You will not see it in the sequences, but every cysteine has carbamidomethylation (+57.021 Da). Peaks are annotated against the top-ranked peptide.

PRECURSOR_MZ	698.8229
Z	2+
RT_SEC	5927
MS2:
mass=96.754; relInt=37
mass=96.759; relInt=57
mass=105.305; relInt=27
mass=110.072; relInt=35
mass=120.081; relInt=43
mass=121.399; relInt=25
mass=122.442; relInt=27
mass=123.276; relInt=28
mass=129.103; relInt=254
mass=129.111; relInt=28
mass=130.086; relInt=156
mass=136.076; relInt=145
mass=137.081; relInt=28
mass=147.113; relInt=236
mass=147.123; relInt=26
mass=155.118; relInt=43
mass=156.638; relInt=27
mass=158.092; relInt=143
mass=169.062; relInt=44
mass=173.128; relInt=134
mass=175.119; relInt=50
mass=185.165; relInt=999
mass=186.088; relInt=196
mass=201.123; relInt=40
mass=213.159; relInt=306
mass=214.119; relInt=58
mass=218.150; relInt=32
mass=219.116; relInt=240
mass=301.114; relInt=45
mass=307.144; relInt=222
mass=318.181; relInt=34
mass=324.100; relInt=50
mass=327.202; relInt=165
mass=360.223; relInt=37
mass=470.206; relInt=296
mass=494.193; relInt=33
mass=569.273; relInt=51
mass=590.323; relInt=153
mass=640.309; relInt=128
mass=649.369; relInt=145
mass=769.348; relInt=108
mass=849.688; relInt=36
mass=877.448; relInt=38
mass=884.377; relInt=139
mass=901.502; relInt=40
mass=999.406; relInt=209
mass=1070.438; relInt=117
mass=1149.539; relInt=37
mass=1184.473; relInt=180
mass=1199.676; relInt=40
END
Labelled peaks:
- 147.11: y1 +K
- 307.14: y2 +C
- 470.21: y3 +Y
- 569.27: y4 +V
- 640.31: y5 +A
- 769.35: y6 +E
- 884.38: y7 +N(deam)
- 999.41: y8 +D
- 1070.44: y9 +A
- 1184.47: y10 +N
- 213.16: b2 +LV
- 327.20: b3 +N
- 129.10: y1-H2O
- 130.09: y1-NH3
- 185.17: a2
- 158.09: internal NA-CO
- 186.09: internal NA
- 214.12: internal VN
- 301.11: internal NAD
- 324.10: internal YC
- 136.08: Y immonium
- 137.08: Y immonium isotope
First choice: LVNADN(deam)EAVYCK
Reliability: 99%
Calculated monoisotopic mass: 1395.6340 Da
Precursor error: -2.0 ppm
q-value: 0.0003
From protein: Catalase (TRIADDRAFT_63434, B3SC13)
Location: 220-231
Stretches of unproven order: L1-V2

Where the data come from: Sample species: Trichoplax sp. H2. Recorded for this sample: material: whole animals. Protein digestion was performed with trypsin. Instrument: Q Exactive (fragmentation by HCD).